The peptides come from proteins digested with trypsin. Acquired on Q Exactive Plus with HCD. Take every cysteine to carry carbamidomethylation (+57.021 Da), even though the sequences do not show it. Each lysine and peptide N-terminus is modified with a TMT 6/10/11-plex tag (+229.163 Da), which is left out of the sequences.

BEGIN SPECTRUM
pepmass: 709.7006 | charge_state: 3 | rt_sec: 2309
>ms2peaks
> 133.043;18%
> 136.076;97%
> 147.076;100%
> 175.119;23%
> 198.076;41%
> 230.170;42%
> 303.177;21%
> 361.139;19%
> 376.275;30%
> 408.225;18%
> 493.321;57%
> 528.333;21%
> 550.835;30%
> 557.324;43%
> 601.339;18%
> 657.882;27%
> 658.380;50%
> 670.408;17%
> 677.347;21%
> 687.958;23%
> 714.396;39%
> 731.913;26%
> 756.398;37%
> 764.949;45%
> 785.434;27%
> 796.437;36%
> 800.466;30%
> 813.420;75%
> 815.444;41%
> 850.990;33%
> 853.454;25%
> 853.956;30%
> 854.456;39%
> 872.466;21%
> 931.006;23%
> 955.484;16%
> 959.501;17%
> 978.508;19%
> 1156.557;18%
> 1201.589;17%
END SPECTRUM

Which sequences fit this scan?
#1 EIELEDKFENM(ox)GAQ [0.90]

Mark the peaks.
147.076 (y1), 230.170 (whole tag), 601.339 (b3), 658.380 (b7++), 731.913 (b8++), 796.437 (b9++), 853.454 (b10++), 853.956 (b10++ 13C), 854.456 (b10++ 13C2), 955.484 (b12++)